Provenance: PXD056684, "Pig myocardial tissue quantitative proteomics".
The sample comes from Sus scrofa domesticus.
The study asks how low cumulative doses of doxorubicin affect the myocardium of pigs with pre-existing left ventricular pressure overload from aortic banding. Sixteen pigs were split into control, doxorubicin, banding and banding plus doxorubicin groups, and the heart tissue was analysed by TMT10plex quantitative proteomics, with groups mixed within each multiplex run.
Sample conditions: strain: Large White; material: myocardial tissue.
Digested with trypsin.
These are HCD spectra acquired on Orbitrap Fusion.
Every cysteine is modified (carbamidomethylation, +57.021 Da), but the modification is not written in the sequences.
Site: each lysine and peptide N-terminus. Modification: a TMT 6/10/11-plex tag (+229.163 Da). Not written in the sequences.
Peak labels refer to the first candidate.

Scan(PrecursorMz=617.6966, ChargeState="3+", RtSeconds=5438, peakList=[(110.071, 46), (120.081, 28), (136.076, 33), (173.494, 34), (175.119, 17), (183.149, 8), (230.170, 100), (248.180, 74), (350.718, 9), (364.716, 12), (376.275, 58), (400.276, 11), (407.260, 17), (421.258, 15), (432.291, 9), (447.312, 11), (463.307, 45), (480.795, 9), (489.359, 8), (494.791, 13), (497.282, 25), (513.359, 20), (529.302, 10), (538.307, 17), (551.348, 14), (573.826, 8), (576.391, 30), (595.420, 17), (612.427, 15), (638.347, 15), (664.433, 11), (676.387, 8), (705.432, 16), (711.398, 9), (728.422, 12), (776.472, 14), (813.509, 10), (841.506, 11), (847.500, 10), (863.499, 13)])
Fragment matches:
120.081 imm F
230.170 tag ion
364.716 b5^2
376.275 y1
421.258 b6^2
463.307 y2
494.791 b7^2
529.302 b8-18^2
538.307 b8^2
573.826 b9^2
576.391 y3
638.347 b10^2
705.432 y4
711.398 b5-17
728.422 b5
776.472 y5
813.509 a6
841.506 b6
863.499 y6
Possible identities:
1) RSPSAIFSAELSK | high
Modified residues: only the fixed ones; Theoretical neutral mass: 1850.0667 Da; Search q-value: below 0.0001; From protein: Reticulon (RTN4, A0A8D1UIZ3); Protein positions: 997-1009; Protein's organism: Sus scrofa; Neutral mass: 1850.068 Da; Order taken from the database: R1-A5